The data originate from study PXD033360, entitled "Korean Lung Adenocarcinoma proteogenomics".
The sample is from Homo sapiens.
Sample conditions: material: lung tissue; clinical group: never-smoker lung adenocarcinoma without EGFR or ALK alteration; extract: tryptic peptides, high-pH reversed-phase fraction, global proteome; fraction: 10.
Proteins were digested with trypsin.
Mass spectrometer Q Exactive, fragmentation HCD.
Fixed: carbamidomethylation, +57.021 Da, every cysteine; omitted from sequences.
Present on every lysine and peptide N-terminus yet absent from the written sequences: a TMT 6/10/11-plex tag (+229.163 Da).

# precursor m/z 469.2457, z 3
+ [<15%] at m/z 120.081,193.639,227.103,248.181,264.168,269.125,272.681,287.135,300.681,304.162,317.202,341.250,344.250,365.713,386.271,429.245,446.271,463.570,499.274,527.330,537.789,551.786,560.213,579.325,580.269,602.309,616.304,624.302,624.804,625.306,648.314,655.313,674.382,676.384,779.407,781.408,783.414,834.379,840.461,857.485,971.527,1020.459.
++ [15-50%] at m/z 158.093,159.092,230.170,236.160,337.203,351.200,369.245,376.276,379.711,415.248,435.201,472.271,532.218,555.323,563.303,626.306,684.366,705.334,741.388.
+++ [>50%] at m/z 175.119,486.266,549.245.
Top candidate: RWEGVNMER
Confidence in the match: 0.99
Formula: C57[13C]4H97N18[15N]O17S; Calculated mass: 1404.7135 Da; Precursor mass error: +1.3 ppm; Share of listed intensity explained: 62%; Backbone bonds with an ion: 8 of 8; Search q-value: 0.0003; Protein match: Electron transfer flavoprotein-ubiquinone oxidoreductase, mitochondrial (ETFDH, Q16134); Location: 56-64; Precursor neutral mass: 1404.715 Da
Ions assigned:
y1 175.119
y2 304.162
y3 435.201
y4 549.245
y5 648.314
y6 705.334
y7 834.379
y8 1020.459
b1 386.271
b1(2+) 193.639
b3(2+) 351.200
b4(2+) 379.711
b5 857.485
b5(2+) 429.245
b6 971.527
b6(2+) 486.266
b7(2+) 551.786
b8(2+) 616.304
y1-NH3 158.093
y2-NH3 287.135
y4-NH3 532.218
b2-NH3 555.323
b3-NH3 684.366
b4-NH3 741.388
b5-NH3 840.461
p-NH3(3+) 463.570
Imm-W 159.092
cleaved tag 230.170